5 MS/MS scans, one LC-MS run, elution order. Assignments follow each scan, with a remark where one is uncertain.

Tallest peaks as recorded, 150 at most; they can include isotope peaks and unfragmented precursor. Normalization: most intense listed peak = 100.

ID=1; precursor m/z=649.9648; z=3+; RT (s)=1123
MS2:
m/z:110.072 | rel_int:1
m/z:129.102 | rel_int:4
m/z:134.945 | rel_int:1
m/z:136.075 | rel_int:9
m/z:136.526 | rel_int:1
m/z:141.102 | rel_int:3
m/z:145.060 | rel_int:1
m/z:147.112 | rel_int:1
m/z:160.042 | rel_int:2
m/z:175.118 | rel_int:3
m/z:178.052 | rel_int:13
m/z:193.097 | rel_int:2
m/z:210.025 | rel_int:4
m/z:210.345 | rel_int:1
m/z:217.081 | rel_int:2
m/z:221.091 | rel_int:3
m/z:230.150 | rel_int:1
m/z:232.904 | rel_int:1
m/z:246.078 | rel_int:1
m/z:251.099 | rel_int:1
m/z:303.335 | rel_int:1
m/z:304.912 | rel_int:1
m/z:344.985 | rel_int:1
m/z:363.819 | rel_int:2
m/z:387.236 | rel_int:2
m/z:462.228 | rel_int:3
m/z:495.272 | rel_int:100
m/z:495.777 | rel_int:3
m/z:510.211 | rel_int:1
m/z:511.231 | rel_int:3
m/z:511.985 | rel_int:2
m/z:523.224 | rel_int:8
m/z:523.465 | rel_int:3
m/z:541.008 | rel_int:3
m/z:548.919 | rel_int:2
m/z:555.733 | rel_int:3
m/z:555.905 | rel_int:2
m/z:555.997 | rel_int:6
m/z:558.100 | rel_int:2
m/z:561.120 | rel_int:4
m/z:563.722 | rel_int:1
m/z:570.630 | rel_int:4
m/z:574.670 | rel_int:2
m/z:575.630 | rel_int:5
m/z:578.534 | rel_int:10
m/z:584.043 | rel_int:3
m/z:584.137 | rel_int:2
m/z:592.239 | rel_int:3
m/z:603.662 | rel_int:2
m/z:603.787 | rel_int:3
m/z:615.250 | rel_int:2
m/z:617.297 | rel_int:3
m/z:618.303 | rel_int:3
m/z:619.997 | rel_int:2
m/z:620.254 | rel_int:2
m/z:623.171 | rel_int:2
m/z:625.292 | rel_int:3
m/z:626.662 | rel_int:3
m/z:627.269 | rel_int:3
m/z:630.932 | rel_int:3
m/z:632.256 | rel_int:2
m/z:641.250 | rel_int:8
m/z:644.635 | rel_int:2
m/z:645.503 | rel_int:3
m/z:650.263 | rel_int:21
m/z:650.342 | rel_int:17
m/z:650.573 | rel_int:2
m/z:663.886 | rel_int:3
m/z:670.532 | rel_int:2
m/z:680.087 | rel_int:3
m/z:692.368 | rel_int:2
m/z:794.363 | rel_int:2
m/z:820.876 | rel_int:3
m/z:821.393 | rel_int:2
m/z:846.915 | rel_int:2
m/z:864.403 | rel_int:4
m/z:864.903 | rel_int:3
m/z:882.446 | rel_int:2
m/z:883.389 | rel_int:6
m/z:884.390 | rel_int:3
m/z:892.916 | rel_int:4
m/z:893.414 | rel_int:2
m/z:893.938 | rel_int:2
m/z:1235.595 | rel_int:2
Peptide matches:
1. YGSGGGSK[Carbamidomethyl]GGSISGGGYGSGGGK (confidence 35%)
Neutral mass: 1946.873 Da
Labelled peaks: 136.075 = imm. Y; 883.389 = y11; 129.102 = y1-H2O; 864.403 = y21++; 892.916 = y22++; 462.228 = y6; 625.292 = y7; 864.903 = y21++ M+1; 820.876 = y20++; 221.091 = b2; 884.390 = y11 M+1; 193.097 = a2; 893.414 = y22++ M+1; 147.112 = y1

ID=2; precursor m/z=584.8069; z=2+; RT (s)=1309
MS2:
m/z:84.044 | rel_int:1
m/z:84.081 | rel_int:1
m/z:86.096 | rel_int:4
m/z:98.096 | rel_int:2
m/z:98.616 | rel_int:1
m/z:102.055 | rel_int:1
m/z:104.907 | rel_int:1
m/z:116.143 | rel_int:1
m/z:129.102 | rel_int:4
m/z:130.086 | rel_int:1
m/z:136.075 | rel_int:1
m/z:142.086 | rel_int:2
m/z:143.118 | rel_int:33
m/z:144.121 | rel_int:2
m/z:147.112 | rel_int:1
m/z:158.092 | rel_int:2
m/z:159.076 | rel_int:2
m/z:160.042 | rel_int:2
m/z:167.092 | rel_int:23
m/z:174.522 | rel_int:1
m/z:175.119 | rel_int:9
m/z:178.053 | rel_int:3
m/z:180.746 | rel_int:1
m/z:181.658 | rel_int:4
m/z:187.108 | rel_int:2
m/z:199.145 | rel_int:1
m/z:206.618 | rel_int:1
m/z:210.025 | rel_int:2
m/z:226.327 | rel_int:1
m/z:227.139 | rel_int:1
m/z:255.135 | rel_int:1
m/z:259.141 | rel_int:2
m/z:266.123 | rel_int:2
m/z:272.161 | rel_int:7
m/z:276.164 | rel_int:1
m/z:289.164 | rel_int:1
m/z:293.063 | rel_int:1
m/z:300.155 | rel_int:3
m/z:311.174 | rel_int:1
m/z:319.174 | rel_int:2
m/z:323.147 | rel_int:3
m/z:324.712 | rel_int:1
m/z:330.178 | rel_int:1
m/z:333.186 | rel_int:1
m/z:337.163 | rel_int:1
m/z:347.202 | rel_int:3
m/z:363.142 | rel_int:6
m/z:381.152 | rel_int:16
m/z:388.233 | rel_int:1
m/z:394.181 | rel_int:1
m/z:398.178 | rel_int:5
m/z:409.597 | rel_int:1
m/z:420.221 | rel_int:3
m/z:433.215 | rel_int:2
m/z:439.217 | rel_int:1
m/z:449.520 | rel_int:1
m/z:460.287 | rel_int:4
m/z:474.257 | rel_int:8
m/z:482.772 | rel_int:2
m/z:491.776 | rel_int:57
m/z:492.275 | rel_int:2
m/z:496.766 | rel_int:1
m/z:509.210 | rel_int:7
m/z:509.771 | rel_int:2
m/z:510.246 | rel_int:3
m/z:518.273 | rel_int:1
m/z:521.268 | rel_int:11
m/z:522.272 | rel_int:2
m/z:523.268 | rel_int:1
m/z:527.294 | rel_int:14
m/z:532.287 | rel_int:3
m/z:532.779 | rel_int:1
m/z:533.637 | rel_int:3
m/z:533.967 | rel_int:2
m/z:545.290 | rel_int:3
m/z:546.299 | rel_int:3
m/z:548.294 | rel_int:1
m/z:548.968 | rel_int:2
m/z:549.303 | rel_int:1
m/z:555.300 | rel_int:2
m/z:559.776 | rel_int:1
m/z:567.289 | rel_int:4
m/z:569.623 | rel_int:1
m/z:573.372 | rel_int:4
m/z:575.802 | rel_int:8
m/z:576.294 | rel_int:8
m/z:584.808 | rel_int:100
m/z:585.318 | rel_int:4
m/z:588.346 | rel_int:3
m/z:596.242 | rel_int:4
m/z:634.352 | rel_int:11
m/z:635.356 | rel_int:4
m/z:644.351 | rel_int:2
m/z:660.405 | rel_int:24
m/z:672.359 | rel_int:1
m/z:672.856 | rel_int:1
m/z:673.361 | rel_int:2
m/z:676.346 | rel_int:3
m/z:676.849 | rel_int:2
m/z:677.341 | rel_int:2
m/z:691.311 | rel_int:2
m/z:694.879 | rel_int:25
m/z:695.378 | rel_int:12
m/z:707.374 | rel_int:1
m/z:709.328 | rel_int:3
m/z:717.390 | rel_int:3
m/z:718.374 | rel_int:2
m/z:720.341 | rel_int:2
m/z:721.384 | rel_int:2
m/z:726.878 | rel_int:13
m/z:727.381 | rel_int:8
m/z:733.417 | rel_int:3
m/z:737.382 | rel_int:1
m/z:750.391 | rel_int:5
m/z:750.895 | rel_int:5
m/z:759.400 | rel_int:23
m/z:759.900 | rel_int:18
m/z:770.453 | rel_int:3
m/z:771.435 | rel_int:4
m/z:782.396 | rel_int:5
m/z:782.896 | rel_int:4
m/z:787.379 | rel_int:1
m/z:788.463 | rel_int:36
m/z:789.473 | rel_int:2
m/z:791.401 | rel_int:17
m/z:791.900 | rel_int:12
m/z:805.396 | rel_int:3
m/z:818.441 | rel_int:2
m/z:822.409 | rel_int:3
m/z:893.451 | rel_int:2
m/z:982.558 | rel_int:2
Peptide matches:
1. DAH[Carbamidomethyl]QSLLATR (confidence 75%)
Neutral mass: 1167.599 Da
Labelled peaks: 584.808 = prec++; 491.776 = y8++; 788.463 = y7; 660.405 = y6; 381.152 = b3; 527.294 = y9++; 175.119 = y1; 575.802 = prec-H2O++; 576.294 = prec-NH3++; 509.210 = b4; 363.142 = b3-H2O; 596.242 = b5; 86.096 = imm. L/I; 573.372 = y5; 460.287 = y4; 771.435 = y7-NH3; 347.202 = y3; 709.328 = b6; 822.409 = b7; 323.147 = internal-H[Carbamidomethyl]Q; 770.453 = y7-H2O; 893.451 = b8; 691.311 = b6-H2O; 259.141 = y2-NH3; 158.092 = y1-NH3; 482.772 = y8-H2O++; 266.123 = internal-AH[Carbamidomethyl]; 492.275 = y8++ M+1; 159.076 = a2; 789.473 = y7 M+1; 84.044 = imm. Q-NH3; 330.178 = y3-NH3; 276.164 = y2; 394.181 = internal-AH[Carbamidomethyl]Q

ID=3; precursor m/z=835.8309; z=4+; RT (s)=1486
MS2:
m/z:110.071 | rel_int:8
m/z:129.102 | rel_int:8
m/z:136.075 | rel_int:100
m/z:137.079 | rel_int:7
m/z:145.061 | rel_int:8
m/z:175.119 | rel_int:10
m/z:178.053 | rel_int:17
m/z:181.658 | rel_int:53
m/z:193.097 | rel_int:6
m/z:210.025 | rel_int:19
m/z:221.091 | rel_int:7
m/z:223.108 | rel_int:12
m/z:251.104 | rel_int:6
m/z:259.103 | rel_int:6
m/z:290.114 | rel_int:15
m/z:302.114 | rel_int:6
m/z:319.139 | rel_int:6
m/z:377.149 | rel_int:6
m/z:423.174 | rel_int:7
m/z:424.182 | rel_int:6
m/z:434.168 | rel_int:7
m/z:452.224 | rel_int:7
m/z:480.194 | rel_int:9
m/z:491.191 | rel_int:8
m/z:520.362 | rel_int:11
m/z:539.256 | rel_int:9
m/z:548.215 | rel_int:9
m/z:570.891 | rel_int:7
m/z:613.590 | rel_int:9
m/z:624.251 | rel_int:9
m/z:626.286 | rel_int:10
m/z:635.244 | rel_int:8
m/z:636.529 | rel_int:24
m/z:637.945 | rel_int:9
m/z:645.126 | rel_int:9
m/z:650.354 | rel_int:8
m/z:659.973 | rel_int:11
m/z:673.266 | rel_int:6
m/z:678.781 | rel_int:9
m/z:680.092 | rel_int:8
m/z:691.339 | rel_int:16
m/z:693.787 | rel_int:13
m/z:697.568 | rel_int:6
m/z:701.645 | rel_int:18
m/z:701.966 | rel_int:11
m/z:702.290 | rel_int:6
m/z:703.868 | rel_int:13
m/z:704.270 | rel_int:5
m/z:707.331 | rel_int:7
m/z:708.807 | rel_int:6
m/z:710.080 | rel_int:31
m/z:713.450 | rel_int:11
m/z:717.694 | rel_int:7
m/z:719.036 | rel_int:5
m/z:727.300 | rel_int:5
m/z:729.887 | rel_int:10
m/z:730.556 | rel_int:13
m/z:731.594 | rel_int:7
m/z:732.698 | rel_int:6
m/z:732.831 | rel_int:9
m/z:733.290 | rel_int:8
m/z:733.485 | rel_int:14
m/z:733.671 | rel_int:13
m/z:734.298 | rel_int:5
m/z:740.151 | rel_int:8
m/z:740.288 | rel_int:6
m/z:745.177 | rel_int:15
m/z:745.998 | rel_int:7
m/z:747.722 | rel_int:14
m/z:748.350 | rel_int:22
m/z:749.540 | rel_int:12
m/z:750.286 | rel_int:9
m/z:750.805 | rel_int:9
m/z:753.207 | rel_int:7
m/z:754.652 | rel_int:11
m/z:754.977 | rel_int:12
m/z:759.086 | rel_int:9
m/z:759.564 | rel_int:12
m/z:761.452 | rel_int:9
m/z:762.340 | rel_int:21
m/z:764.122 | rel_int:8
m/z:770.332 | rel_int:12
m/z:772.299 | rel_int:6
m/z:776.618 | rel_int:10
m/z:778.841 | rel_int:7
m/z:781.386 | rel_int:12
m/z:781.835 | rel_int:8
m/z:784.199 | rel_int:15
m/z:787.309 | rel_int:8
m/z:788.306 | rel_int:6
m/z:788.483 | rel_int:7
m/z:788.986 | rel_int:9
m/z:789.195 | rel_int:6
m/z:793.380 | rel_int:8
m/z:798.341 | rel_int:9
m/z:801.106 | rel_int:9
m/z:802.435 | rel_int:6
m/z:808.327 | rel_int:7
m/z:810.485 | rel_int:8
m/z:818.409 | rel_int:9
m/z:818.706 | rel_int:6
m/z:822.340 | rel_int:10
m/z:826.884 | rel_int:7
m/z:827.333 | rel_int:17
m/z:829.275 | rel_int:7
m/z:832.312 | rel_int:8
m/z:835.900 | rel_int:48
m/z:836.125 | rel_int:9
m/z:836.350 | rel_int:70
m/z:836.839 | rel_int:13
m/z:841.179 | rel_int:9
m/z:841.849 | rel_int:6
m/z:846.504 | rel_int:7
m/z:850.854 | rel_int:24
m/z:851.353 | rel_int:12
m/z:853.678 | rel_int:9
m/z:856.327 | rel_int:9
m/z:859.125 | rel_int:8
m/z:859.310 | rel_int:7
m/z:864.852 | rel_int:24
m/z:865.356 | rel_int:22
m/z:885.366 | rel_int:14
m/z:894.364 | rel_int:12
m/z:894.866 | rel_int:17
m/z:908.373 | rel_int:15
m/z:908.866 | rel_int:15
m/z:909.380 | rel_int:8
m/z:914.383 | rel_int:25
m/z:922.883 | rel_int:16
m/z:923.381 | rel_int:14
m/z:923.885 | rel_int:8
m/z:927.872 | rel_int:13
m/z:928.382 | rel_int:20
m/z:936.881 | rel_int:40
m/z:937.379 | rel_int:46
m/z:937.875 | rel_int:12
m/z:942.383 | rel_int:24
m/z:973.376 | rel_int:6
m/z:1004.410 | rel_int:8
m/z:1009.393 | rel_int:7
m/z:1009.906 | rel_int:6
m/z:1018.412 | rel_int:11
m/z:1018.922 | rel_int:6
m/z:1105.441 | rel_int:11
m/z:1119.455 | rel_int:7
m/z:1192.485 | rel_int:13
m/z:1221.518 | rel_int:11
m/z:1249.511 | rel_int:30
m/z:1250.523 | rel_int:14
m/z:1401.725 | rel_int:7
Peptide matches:
1. GSYGSGGSSYGSGGGSYGSGGGGGGHGSYGS[Formyl]GSSSGGYR (confidence 20%)
2. GSYGSGGSSYGSGGGSYGSGGGGGGHGSYGSGS[Formyl]SSGGYR (confidence 15%)
The site of the modification is ambiguous.
Neutral mass: 3339.294 Da
Labelled peaks under the best match: 136.075 = imm. Y; 937.379 = y22++ M+1; 936.881 = y22++; 1249.511 = y13; 942.383 = y10; 864.852 = y20++; 865.356 = y20++ M+1; 928.382 = y22-NH3++; 827.333 = y19-H2O++; 908.373 = y21++; 290.114 = b3-H2O; 1250.523 = y13 M+1; 885.366 = y9; 693.787 = y14++; 1192.485 = y12; 927.872 = y22-H2O++; 770.332 = y8; 937.875 = y22++ M+2; 1018.412 = y23++; 1105.441 = y11; 626.286 = y6; 175.119 = y1; 750.805 = y16++; 539.256 = y5; 548.215 = b7-H2O; 856.327 = y20-NH3++; 145.061 = b2; 635.244 = b8-H2O; 491.191 = b6-H2O; 110.071 = imm. H; 137.079 = imm. Y M+1; 1009.393 = y23-H2O++; 452.224 = y4; 434.168 = b5-H2O; 740.288 = b9; 1018.922 = y23++ M+1; 259.103 = internal-GSGG; 727.300 = y25+++

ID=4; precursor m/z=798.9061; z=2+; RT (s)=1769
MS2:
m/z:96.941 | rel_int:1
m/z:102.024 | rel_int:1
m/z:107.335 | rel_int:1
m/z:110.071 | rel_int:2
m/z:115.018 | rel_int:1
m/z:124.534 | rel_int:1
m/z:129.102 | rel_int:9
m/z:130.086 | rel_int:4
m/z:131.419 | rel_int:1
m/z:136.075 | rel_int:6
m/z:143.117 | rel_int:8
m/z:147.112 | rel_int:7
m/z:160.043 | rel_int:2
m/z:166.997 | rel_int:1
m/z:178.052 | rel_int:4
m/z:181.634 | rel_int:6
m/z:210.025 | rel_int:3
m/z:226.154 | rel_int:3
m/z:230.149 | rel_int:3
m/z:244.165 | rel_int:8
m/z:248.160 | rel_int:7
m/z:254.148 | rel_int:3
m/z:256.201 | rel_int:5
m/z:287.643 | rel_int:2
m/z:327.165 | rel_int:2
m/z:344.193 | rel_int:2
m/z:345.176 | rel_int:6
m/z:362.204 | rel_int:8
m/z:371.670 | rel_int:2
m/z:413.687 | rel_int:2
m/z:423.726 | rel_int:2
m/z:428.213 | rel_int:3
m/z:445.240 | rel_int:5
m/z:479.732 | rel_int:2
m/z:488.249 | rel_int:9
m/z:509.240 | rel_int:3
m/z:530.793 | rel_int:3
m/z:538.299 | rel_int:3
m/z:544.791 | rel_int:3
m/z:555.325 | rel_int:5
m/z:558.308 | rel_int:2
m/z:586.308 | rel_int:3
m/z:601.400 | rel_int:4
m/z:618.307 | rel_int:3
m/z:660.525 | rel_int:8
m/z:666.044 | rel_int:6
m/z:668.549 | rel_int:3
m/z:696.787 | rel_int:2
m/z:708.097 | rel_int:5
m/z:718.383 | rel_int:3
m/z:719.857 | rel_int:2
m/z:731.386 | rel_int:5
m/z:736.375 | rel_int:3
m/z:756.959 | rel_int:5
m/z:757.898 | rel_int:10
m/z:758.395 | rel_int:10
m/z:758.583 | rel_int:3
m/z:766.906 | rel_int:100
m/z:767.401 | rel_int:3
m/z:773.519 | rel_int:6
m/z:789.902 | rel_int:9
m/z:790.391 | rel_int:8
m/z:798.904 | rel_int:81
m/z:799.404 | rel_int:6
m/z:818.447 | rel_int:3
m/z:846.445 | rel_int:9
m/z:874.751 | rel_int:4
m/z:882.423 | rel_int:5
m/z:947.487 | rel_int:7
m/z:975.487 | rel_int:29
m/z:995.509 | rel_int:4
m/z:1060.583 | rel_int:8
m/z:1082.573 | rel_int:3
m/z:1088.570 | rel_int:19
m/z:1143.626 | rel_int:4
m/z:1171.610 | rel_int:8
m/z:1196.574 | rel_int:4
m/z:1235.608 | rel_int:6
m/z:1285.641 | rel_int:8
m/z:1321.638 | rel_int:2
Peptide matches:
1. [Carbamyl]-LLREYQELM[Oxidation]NTK (confidence 70%)
Neutral mass: 1595.798 Da
Labelled peaks: 766.906 = prec-CH4SO++; 798.904 = prec++; 975.487 = b7; 1088.570 = b8; 488.249 = b7++; 789.902 = prec-H2O++; 129.102 = a1; 846.445 = b6; 1171.610 = b9-CH4SO; 790.391 = prec-NH3++; 1060.583 = a8; 362.204 = y3; 147.112 = y1; 947.487 = a7; 248.160 = y2; 345.176 = y3-NH3; 1235.608 = b9; 136.075 = imm. Y; 799.404 = prec++ M+1; 555.325 = b4; 445.240 = y4-CH4SO; 130.086 = y1-NH3; 718.383 = b5; 544.791 = b8++; 818.447 = a6; 230.149 = y2-H2O; 538.299 = b4-NH3; 509.240 = y4; 618.307 = b9++; 479.732 = b7-NH3++; 344.193 = y3-H2O; 423.726 = b6++

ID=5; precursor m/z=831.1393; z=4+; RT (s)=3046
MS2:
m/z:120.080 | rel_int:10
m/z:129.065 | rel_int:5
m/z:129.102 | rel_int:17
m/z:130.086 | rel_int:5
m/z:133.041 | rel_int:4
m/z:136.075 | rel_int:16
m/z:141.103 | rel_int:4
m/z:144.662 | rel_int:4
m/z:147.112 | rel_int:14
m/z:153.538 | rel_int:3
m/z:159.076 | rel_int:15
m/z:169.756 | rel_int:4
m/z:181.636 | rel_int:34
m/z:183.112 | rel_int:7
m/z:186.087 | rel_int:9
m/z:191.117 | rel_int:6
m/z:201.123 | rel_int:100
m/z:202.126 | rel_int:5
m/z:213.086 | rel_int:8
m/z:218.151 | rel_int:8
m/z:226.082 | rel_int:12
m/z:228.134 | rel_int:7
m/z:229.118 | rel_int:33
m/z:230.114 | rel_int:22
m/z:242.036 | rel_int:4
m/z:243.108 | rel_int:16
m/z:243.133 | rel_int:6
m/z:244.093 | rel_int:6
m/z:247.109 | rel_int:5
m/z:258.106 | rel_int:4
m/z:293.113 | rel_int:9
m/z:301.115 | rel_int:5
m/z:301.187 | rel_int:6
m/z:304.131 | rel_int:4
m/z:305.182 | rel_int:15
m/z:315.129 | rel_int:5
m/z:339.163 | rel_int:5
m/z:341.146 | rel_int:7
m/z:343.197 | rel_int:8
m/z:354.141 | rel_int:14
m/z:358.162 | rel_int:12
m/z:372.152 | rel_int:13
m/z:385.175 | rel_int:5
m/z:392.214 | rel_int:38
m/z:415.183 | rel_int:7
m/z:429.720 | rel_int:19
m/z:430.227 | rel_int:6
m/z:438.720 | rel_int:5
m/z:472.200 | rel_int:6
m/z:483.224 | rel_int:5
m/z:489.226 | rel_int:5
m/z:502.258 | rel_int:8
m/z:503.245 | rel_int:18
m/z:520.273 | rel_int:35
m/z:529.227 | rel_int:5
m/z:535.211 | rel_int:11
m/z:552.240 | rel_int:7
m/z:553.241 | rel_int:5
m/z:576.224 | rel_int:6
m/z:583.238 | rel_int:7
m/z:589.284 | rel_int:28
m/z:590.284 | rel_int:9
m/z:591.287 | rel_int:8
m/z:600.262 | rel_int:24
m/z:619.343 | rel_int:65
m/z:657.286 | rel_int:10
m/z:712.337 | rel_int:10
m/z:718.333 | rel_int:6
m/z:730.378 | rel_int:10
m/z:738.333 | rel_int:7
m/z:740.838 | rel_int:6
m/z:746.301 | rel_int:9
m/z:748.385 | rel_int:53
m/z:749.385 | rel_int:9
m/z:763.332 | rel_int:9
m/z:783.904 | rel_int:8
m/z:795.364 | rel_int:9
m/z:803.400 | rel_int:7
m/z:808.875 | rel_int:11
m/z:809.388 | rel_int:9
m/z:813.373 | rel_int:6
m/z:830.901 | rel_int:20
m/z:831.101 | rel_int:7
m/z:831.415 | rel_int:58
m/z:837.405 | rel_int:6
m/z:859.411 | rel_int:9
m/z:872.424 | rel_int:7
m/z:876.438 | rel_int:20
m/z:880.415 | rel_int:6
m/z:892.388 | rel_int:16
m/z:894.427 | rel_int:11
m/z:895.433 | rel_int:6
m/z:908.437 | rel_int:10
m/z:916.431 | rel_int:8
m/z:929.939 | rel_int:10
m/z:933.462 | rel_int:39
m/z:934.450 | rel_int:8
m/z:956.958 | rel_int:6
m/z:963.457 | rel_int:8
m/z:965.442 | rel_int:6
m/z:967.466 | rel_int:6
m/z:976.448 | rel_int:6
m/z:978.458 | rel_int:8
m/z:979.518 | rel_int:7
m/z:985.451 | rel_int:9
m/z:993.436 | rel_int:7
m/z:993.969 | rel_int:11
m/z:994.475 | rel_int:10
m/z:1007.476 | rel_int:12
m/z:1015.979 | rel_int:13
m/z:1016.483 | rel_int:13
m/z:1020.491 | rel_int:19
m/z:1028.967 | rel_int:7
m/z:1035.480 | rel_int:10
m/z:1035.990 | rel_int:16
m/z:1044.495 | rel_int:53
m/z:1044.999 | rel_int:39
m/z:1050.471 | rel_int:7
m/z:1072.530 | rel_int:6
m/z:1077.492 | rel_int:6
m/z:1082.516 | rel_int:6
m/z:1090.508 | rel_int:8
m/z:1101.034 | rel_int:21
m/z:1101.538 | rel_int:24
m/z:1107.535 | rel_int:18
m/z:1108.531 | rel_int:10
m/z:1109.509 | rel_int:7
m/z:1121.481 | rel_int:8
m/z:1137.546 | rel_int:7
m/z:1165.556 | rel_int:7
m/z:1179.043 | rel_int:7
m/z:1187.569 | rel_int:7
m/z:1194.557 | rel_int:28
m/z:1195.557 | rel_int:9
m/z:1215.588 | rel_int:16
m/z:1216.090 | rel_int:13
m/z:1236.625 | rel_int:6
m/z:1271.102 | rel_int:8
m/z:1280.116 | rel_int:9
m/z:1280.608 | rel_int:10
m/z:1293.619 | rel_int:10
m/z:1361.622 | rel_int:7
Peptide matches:
1. DIENQYETQITQIEH[Carbamidomethyl]EVSSSGQEVQSSAK (confidence 45%)
2. DIENQYETQITQIEHE[Carbamidomethyl]VSSSGQEVQSSAK (confidence 25%)
The site of the modification is ambiguous.
Neutral mass: 3320.528 Da
Labelled peaks under the best match: 201.123 = a2; 619.343 = y6; 748.385 = y7; 1044.495 = y19++; 933.462 = y9; 1044.999 = y19++ M+1; 392.214 = y4; 520.273 = y5; 229.118 = b2; 1194.557 = y12; 1101.538 = y20++ M+1; 600.262 = b5; 230.114 = internal-TQ; 1101.034 = y20++; 876.438 = y8; 429.720 = y8-H2O++; 1020.491 = y10; 503.245 = y5-NH3; 1107.535 = y11; 129.102 = y1-H2O; 243.108 = internal-NQ; 1035.990 = y19-NH3++; 1215.588 = y22++; 136.075 = imm. Y; 159.076 = internal-SA; 305.182 = y3; 354.141 = internal-ENQ-H2O; 147.112 = y1; 372.152 = internal-ENQ; 1216.090 = y22++ M+1; 358.162 = b3; 226.082 = internal-EN-H2O; 535.211 = internal-ENQY; 808.875 = y15++; 993.969 = y18++; 730.378 = y7-H2O; 994.475 = y18++ M+1; 1293.619 = y13; 1035.480 = y19-H2O++; 929.939 = y17++; 1108.531 = y11 M+1; 1280.608 = y23++ M+1; 1280.116 = y23++; 1195.557 = y12 M+1; 859.411 = y8-NH3; 985.451 = y18-NH3++; 293.113 = internal-YE; 749.385 = y7 M+1; 186.087 = internal-GQ; 763.332 = b6; 746.301 = b6-NH3; 343.197 = internal-TQI; 1271.102 = y23-H2O++; 218.151 = y2; 916.431 = y9-NH3; 1090.508 = y11-NH3; 1121.481 = b9; 502.258 = y5-H2O; 552.240 = internal-EH[Carbamidomethyl]EV; 1361.622 = y24++; 583.238 = b5-NH3; 228.134 = internal-VQ; 244.093 = internal-EN; 243.133 = internal-IE; 472.200 = b4; 553.241 = internal-EH[Carbamidomethyl]EV M+1; 315.129 = internal-GQE; 130.086 = y1-NH3; 438.720 = y8++; 202.126 = a2 M+1; 258.106 = internal-QE

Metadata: Organism(s): Mus musculus. Conditions of this sample: material: keratinocytes; genotype: Cre-inducible TurboID-MAP3K1 transgenic. The enzyme used for digestion was trypsin. Acquired on Orbitrap Eclipse with HCD.